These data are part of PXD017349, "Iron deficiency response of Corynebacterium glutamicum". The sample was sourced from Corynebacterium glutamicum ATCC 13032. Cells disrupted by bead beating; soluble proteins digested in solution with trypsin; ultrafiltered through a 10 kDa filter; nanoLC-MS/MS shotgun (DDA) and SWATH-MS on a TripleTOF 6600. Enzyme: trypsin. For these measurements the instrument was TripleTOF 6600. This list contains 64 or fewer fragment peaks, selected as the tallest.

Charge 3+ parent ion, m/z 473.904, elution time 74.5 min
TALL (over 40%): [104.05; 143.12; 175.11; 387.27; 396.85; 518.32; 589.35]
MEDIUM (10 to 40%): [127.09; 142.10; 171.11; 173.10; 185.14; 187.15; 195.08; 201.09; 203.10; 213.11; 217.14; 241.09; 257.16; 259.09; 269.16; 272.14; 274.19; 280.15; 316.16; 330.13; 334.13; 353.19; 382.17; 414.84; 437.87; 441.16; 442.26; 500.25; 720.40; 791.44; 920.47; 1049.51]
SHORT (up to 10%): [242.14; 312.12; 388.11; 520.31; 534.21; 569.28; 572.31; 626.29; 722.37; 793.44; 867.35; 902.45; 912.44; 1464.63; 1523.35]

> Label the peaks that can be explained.
y2 +VR 274.19 | y3 +I 387.27 | y4 +M 518.32 | y5 +A 589.35 | y6 +M 720.40 | y7 +A 791.44 | y8 +E 920.47 | y9 +E 1049.51 | b2 +GL 171.11 | b5 +AEE 500.25 | y2-NH3 257.16 | y8-H2O 902.45 | a2 143.12 | AE internal 201.09 | AEE-H2O internal 312.12 | AEE internal 330.13 | MAM internal 334.13 | imm M 104.05

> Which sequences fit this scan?
GLAEEEAMAMIVR - 99%

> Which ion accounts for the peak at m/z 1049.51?
The peak at m/z 1049.51 comes from y9, that is, the last 9 residues (EEAMAMIVR), charge 1+.

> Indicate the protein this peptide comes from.
Predicted membrane components of an uncharacterized iron-regulated ABC-type transporter SufB (Cgl1564, Q8NQ75), residues 438 to 450.

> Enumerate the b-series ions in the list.
b2 and b5.

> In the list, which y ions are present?
y2, y3, y4, y5, y6, y7, y8 and y9.